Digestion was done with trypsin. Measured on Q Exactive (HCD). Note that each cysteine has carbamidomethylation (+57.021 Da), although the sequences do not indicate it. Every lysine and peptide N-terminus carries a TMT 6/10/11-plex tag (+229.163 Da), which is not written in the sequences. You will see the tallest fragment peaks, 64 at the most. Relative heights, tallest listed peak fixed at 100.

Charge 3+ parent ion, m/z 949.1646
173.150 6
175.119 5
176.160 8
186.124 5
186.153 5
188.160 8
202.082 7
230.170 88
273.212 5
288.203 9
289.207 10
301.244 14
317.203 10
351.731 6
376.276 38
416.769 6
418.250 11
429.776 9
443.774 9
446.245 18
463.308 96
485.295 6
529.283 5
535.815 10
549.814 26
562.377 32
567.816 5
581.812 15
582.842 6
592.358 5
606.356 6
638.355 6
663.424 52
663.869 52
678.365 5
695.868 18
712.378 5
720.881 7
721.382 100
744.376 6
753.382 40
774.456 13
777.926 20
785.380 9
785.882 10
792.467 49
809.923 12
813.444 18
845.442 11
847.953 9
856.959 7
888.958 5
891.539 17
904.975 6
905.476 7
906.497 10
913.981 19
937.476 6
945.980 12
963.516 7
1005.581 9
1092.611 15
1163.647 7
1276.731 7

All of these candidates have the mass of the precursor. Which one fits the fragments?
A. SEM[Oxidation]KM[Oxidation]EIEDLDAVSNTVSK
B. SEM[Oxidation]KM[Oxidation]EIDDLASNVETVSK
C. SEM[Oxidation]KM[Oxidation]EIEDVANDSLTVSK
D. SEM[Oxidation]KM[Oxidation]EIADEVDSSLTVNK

SEM[Oxidation]KM[Oxidation]EIDDLASNVETVSK, choice B.

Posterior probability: 99%
Peak annotations: 230.17 (whole tag); 289.21 (a1); 317.20 (b1); 376.28 (y1); 418.25 (a2); 446.25 (b2); 463.31 (y2); 529.28 (b3-CH4SO); 562.38 (y3); 663.42 (y4); 774.46 (y5-H2O); 785.38 (b9^2+); 785.88 (b9^2+ isotope); 792.47 (y5); 891.54 (y6); 1005.58 (y7); 1092.61 (y8); 1163.65 (y9); 1276.73 (y10)